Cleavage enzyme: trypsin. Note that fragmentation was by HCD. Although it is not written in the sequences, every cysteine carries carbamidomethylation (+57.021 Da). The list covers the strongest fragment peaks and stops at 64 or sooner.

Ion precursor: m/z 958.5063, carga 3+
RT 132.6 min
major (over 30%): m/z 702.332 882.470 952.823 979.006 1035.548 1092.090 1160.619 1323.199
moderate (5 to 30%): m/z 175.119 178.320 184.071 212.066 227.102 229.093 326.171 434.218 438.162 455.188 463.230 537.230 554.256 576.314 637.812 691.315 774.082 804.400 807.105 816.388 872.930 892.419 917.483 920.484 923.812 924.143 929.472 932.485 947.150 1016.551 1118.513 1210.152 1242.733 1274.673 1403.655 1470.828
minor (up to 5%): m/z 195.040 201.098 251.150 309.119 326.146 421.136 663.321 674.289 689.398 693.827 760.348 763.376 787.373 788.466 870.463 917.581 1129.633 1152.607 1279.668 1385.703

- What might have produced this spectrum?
  NNPEVHLIVLLIDERPEEVTEMQR, probability 0.90

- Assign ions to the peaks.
  175.119 = y1 | 201.098 = a2 | 212.066 = b2-NH3 | 227.102 = internal-PE | 229.093 = b2 | 251.150 = internal-HL | 309.119 = b3-NH3 | 326.146 = b3 | 326.171 = internal-PEV | 434.218 = y3 | 438.162 = b4-NH3 | 455.188 = b4 | 463.230 = internal-PEVH | 537.230 = b5-NH3 | 554.256 = b5 | 576.314 = internal-PEVHL | 637.812 = y10^2 | 663.321 = a6 | 674.289 = b6-NH3 | 689.398 = internal-PEVHLI | 691.315 = b6 | 702.332 = y11^2 | 763.376 = y6 | 787.373 = b7-NH3 | 804.400 = b7 | 816.388 = y13^2 | 872.930 = y14^2 | 882.470 = y22^3 | 892.419 = y7 | 917.483 = b8 | 920.484 = y23^3 | 929.472 = y15^2 | 952.823 = precursor-NH3^3 | 979.006 = y16^2 | 1016.551 = b9 | 1035.548 = y17^2 | 1092.090 = y18^2 | 1118.513 = y9 | 1129.633 = b10 | 1160.619 = y19^2 | 1210.152 = y20^2 | 1274.673 = y21^2 | 1323.199 = y22^2 | 1403.655 = y11 | 1470.828 = b13